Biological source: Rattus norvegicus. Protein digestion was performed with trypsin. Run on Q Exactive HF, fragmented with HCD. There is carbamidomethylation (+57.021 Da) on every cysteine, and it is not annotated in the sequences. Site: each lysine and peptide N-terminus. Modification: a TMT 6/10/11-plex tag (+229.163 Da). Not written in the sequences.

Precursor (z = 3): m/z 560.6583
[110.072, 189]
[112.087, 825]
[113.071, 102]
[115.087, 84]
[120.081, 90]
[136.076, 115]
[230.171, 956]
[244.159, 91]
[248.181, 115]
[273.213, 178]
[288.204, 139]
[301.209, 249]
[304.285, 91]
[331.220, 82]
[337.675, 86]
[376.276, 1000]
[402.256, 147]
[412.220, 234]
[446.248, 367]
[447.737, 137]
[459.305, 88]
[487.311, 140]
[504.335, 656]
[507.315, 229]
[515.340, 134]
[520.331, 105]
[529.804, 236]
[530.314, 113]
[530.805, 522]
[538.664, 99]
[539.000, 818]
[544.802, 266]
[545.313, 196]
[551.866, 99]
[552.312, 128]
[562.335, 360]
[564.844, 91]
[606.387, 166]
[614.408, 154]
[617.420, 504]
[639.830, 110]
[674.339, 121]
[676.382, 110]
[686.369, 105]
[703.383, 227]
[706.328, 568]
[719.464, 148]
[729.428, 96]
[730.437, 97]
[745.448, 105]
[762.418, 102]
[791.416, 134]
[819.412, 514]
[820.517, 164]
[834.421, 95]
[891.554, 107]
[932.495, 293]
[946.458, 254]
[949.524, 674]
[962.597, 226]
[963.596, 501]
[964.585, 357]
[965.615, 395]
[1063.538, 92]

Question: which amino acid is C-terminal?
K, lysine.

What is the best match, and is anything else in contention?
SLDTGSSSVLQK, 0.99

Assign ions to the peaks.
230.171 → cleaved tag
244.159 → y2-NH3++
376.276 → y1
487.311 → y2-NH3
504.335 → y2
545.313 → b3
617.420 → y3
703.383 → b5
1063.538 → b9